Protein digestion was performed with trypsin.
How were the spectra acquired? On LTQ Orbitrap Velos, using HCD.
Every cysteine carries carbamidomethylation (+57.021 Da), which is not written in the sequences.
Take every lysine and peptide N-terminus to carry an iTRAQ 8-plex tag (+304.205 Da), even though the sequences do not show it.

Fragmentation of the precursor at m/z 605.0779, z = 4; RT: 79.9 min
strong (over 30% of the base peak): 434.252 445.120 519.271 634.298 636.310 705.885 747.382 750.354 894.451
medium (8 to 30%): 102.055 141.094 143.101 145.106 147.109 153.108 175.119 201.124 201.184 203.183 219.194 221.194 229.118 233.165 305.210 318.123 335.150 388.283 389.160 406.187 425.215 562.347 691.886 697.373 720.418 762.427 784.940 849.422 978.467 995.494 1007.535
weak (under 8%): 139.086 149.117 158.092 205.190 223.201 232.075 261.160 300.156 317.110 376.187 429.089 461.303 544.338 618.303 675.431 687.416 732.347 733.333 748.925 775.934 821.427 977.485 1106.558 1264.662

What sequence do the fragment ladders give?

Precursor record: m/z 605.0779 | charge 4+ | neutral mass 2416.282 Da.

In the y series, reading runs from the C-terminus and begins at water plus a proton (19.018):
y1 175.119: +156.101 = R
y2 335.150: +160.031 = C(+57.02)
y3 406.187: +71.037 = A
y4 519.271: +113.084 = L/I
y5 634.298: +115.027 = D
y6 747.382: +113.084 = L/I
y7 894.451: +147.069 = F
y8 1007.535: +113.084 = L/I
What is left from the last y ion to MH+: 1409.75 = an unread stretch

b fragments, read from the N-terminus, starting with one proton (1.007):
b1 434.252: +433.245 = E with the terminal +304.21
b3 636.310: +202.058 = perhaps A + M, or D + S (order unknown)
b4 750.354: +114.044 = N
b5 849.422: +99.068 = V
b6 978.467: +129.045 = E

The complement of y 1007.535 lies 432.30 from b 978.467: K(+304.21)

That gives E(202.058 Da)NVEKLFLDLACR; these steps do not settle the rest. Each L may be isoleucine.

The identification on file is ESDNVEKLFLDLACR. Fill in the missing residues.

SD accounts for the 202.058 gap (calc. 202.059).
The whole peptide comes to 2416.288 Da, against 2416.282 measured.

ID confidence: 0.99
Annotation: y(1) = 175.119, y(2) = 335.150, y(3) = 406.187, y(4) = 519.271, y(5) = 634.298, y(6) = 747.382, y(7) = 894.451, y(8) = 1007.535, y(9)++ = 720.418, y(10)++ = 784.940, b(1) = 434.252, b(3) = 636.310, b(4) = 750.354, b(5) = 849.422, b(6) = 978.467, b(7)++ = 705.885, b(8)++ = 762.427, y(1)-NH3 = 158.092, y(2)-NH3 = 318.123, y(3)-NH3 = 389.160, y(10)-H2O++ = 775.934, b(3)-H2O = 618.303, b(4)-H2O = 732.347, b(4)-NH3 = 733.333, b(7)-NH3++ = 697.373, a(5) = 821.427, int. VE-CO = 201.124, int. VE = 229.118, int. AC = 232.075, int. LF-CO = 233.165, int. LF = 261.160, int. DLA = 300.156, int. SDN = 317.110, int. FLD = 376.187, int. EK-H2O = 544.338, int. EK = 562.347, int. EKL = 675.431, immonium E = 102.055, tag ion = 305.210